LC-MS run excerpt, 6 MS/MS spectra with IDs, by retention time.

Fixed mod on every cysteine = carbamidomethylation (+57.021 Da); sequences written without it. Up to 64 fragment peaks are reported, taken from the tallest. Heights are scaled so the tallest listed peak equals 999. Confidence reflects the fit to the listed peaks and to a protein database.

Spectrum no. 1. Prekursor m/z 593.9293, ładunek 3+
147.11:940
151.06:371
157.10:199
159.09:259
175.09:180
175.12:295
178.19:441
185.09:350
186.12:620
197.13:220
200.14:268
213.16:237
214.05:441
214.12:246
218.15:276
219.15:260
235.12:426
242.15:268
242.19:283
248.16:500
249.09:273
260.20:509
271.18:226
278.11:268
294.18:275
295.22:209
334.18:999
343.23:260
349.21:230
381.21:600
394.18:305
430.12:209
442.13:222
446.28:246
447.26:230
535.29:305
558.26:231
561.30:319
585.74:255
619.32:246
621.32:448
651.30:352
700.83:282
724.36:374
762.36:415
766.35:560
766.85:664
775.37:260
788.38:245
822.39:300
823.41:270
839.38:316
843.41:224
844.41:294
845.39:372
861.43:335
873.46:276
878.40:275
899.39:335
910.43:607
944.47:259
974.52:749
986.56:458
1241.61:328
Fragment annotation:
147.11 → y1+
159.09 → immonium W
185.09 → b2-CH4SO+
248.16 → y2+
249.09 → b2+
349.21 → y3+
535.29 → y4+
651.30 → y10++
700.83 → y11++
766.35 → y12++
Candidates:
1. TM[+15.9949]MVNCHAHFWTTK, probability 0.99
PTMs: oxidation on M2; Mass error: -1.7 ppm; Protein's organism: Homo sapiens
Another precursor seems to contribute: YNADYDLSAR, charge 2, m/z 594.27; its peaks: y1+ 175.12, b2+ 278.11, y4+ 446.28, y5+ 561.30, y6+ 724.36, y8+ 910.43

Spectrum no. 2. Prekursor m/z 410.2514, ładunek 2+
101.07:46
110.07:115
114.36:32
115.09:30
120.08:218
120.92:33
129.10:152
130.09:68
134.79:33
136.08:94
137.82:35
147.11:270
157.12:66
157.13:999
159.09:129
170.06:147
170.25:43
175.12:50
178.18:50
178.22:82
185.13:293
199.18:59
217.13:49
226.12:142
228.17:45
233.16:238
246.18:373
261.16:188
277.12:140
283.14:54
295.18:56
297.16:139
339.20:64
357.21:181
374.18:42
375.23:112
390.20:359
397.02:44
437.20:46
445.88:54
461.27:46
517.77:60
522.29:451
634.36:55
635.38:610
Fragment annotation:
120.08 → immonium F
129.10 → y1-H2O+
130.09 → y1-NH3+
147.11 → y1+
157.13 → a2+
185.13 → b2+
228.17 → y2-H2O+
233.16 → LF-CO internal
246.18 → y2+
261.16 → LF internal
277.12 → FE internal
357.21 → y3-H2O+
375.23 → y3+
390.20 → LFE internal
522.29 → y4+
635.38 → y5+
Candidates:
1. ALLFEVK, probability 0.99
PTMs: none; Mass error: -2.4 ppm; Protein's organism: Homo sapiens

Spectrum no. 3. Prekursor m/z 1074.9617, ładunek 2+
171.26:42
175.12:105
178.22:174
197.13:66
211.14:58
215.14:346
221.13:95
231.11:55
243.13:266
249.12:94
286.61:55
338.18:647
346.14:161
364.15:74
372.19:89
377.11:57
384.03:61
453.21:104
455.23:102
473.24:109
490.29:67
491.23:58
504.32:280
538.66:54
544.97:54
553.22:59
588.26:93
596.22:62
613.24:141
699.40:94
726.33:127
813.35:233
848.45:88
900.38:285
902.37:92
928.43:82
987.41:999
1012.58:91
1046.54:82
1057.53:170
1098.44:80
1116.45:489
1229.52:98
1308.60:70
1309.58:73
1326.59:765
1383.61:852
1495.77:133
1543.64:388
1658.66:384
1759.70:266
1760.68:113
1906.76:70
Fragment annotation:
175.12 → y1+
211.14 → PL internal
215.14 → a2+
221.13 → FT-CO internal
231.11 → FT-H2O internal
243.13 → b2+
249.12 → FT internal
338.18 → y2+
346.14 → FTD-H2O internal
364.15 → FTD internal
372.19 → b3-H2O+
377.11 → TDC internal
453.21 → y3+
473.24 → b4-H2O+
588.26 → b5-H2O+
613.24 → y4+
813.35 → y6+
900.38 → y7+
902.37 → b8-H2O+
987.41 → y8+
1098.44 → y9-H2O+
1116.45 → y9+
1309.58 → y11-NH3+
1326.59 → y11+
1383.61 → y12+
1543.64 → y13+
1658.66 → y14+
1759.70 → y15+
Candidates:
1. ELFTDCGPLESSSLCDYR, probability 0.99
PTMs: only the fixed ones; Mass error: -2.4 ppm; Protein's organism: Homo sapiens

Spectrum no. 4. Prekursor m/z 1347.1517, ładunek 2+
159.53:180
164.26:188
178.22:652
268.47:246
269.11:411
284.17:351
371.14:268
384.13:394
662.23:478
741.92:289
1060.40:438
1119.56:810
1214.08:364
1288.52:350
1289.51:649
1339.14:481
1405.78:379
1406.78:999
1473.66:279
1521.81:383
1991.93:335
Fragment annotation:
269.11 → b2+
284.17 → y2+
384.13 → b3+
662.23 → b5+
1288.52 → b11+
1405.78 → y13+
Candidates:
1. MHDYDGNNLLDGLELSTAITHVHK, probability 0.90
PTMs: none; Mass error: -1.0 ppm; Protein's organism: Homo sapiens

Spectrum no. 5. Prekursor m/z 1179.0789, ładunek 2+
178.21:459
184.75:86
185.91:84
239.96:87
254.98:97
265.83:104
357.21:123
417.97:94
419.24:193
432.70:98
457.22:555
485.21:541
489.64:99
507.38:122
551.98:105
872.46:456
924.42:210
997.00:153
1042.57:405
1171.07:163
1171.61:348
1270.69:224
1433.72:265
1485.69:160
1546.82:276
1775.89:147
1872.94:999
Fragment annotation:
419.24 → y3+
457.22 → a4+
485.21 → b4+
872.46 → y7+
924.42 → b8+
997.00 → y17-NH3++
1042.57 → y9+
1171.61 → y10+
1270.69 → y11+
1433.72 → y12+
1485.69 → b13+
1546.82 → y13+
1775.89 → y15+
1872.94 → y16+
Candidates:
1. FEAHPNDLYVEGLPENIPFR, probability 0.90
PTMs: none; Mass error: -2.4 ppm; Protein's organism: Homo sapiens

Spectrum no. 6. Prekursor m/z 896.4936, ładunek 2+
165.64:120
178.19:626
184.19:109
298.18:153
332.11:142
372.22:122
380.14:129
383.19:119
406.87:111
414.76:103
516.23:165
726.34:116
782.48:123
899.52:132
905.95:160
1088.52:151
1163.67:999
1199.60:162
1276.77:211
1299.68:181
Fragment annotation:
298.18 → VTP internal
332.11 → b3+
372.22 → y3+
516.23 → b5+
782.48 → y7+
1163.67 → y11+
1276.77 → y12+
Candidates:
1. DESLALPAVNPLVTPQK, probability 0.90
PTMs: none; Mass error: -2.9 ppm; Protein's organism: Homo sapiens

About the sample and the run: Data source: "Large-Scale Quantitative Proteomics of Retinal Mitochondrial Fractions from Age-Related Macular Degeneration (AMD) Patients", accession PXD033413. The sample material stems from Homo sapiens. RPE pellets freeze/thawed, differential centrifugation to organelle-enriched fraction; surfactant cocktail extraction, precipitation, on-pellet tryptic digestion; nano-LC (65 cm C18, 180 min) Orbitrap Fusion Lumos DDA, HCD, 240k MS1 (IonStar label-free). Recorded for this sample: material: retinal pigment epithelium, organelle-enriched fraction; clinical group: early AMD (Minnesota Grading System stage 2). Digestion was done with trypsin. The spectra were recorded on Orbitrap Fusion Lumos.